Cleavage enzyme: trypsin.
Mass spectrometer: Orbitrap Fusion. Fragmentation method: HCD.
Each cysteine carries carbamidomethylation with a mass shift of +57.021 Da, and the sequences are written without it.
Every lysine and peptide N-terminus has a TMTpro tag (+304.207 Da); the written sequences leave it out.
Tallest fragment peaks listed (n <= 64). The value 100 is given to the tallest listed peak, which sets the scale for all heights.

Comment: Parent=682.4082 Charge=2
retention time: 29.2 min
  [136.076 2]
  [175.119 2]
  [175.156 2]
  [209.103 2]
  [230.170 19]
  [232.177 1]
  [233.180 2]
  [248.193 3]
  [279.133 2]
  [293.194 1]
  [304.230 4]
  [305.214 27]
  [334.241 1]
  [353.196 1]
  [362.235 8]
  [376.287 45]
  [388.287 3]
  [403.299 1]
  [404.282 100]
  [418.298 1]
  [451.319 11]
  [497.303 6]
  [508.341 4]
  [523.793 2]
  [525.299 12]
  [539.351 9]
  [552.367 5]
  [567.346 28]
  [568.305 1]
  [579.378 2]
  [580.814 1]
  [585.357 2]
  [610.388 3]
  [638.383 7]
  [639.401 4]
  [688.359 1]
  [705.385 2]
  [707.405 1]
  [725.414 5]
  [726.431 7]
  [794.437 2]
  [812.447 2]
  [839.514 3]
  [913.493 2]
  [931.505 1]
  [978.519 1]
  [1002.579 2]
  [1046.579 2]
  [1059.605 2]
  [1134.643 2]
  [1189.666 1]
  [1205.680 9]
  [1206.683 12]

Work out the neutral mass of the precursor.
1362.802 Da, the result of (m/z minus 1.00728) times 2.

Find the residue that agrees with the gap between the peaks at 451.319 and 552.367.
Delta = 101.048; match: threonine (T) (residue mass 101.048).

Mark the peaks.
tag ion	305.21
b_2	525.30
y_1	451.32
b_1	362.24
y_4	726.43
b_3	638.38
a_2	497.30
y_2	552.37
b_4	725.41
y_3	639.40
y_5	839.51
a_3	610.39
b_5	812.45
Y immonium	136.08
y_6	1002.58
b_5-H2O	794.44
b_6	913.49
b_4-H2O	707.41
a_1	334.24

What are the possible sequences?
GYLSSTK
Certainty: 0.99

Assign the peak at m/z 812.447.
For m/z 812.447, the assignment is b_5: the first 5 residues (GYLSS), charge 1+.